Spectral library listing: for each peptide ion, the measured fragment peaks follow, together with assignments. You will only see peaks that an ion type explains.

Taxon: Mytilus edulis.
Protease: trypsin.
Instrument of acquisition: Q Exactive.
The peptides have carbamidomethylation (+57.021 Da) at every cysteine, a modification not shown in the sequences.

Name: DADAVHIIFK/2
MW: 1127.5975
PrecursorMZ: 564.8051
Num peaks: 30
84.081 475 imm. K-NH3
86.096 664 imm. L/I
88.039 128 a1
110.071 553 imm. H
120.080 512 imm. F
129.102 516 y1-H2O
130.086 423 y1-NH3
147.112 496 y1
159.076 999 a2
187.071 539 b2
223.155 213 internal HI-CO
227.173 115 internal II
237.133 129 internal VH
251.150 224 internal HI
294.180 411 y2
302.097 637 b3
350.216 137 internal VHI
364.233 193 internal HII
373.134 221 b4
407.264 162 y3
421.251 129 internal AVHI
423.197 230 internal DAVH
520.349 162 y4
609.260 349 b6
657.407 354 y5
722.339 184 b7
756.472 162 y6
827.514 124 y7
835.422 113 b8
942.536 160 y8
How sure: secure, 99%

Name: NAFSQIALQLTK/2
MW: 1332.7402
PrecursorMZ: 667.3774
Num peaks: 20
101.071 172 imm. Q
120.081 999 imm. F
129.102 341 y1-H2O
130.086 135 y1-NH3
147.112 189 y1
158.092 263 a2
185.128 95 internal IA
186.087 250 b2
197.128 59 internal LT-H2O
215.138 156 internal LT
216.096 64 internal SQ
248.161 93 y2
313.187 104 internal QIA
333.154 217 b3
361.243 66 y3
602.388 105 y5
673.422 184 y6
786.507 152 y7
1001.591 153 y9
1148.667 56 y10
How sure: secure, 99%

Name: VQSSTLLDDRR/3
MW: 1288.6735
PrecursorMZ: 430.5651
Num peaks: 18
101.071 203 imm. Q
112.087 192 imm. R-NH3
166.113 337 y2++
175.118 889 y1
211.107 213 b2-NH3
223.626 384 y3++
228.134 169 b2
314.193 120 y2-NH3
331.219 477 y2
394.224 140 y6++
444.747 168 y7++
488.263 224 y8++
531.779 999 y9++
544.247 268 y4-NH3
587.294 546 y10-NH3++
595.810 270 y10++
657.332 397 y5-NH3
770.411 187 y6-NH3
How sure: secure, 99%

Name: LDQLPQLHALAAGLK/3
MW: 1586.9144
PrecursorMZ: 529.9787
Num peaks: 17
110.071 332 imm. H
129.065 408 internal AG
129.102 898 y1-H2O
130.085 436 y1-NH3
147.112 453 y1
201.123 641 a2
226.118 623 internal PQ
229.117 294 b2
244.091 668 internal DQ
339.203 161 internal QLP
357.175 137 b3
459.291 170 y5
559.837 999 y11++
643.415 355 y7
780.474 543 y8
893.556 422 y9
1118.660 520 y11
How sure: secure, 99%

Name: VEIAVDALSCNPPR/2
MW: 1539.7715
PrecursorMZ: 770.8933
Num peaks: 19
157.133 68 internal IA-CO
175.118 180 y1
185.128 177 internal IA
201.122 408 a2
229.117 875 b2
286.140 66 internal AVD
342.202 350 b3
352.197 202 y3-NH3
369.223 413 y3
399.223 50 internal IAVD
413.237 121 b4
643.294 158 y5
730.327 624 y6
843.414 256 y7
914.447 455 y8
1029.475 999 y9
1128.550 504 y10
1199.583 520 y11
1312.655 155 y12
How sure: secure, 99%